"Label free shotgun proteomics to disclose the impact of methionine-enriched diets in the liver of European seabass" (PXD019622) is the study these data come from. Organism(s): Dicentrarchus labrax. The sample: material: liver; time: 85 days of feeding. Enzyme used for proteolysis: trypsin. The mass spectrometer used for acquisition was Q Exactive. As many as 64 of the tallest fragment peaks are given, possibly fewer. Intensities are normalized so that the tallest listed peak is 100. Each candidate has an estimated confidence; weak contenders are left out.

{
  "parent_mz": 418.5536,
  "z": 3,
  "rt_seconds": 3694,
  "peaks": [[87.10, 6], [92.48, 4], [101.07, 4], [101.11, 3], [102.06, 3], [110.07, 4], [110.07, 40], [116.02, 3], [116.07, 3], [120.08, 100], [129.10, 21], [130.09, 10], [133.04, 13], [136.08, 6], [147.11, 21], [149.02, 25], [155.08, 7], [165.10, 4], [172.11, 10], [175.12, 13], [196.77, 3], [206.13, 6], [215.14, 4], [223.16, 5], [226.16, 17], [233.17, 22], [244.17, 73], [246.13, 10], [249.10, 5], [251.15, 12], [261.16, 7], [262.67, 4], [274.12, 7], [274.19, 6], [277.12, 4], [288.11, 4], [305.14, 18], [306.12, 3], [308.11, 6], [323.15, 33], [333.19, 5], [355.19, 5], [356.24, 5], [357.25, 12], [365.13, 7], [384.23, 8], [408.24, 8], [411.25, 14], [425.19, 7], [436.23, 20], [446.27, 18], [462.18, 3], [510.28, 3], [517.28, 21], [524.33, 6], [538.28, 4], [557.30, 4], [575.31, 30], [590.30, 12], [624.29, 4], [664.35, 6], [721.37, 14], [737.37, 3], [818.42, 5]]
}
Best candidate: GQHLPGFC[Carbamidomethyl]LPK
Chance of being right: 99%
Molecular formula: C57H88N16O14S
Cleavages seen: 8 of 10
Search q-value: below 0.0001
Protein's organism: Dicentrarchus labrax
Observed mass: 1252.639 Da
Identified fragments: 120.08: imm F; 244.17: y2; 110.07: imm H; 323.15: b3; 517.28: y4; 147.11: y1; 129.10: y1-H2O; 436.23: b4; 305.14: b3-H2O; 226.16: y2-H2O; 721.37: y6; 133.04: imm C(cam); 251.15: internal HL; 590.30: b6; 357.25: y3; 130.09: y1-NH3; 246.13: internal C[Carbamidomethyl]L-CO; 408.24: a4; 155.08: internal PG; 274.12: internal C[Carbamidomethyl]L; 365.13: internal GFC[Carbamidomethyl]; 664.35: y5; 308.11: internal FC[Carbamidomethyl]; 223.16: internal HL-CO; 818.42: y7; 101.07: imm Q; 306.12: b3-NH3; 737.37: b7; 101.11: imm K; 462.18: internal PGFC[Carbamidomethyl]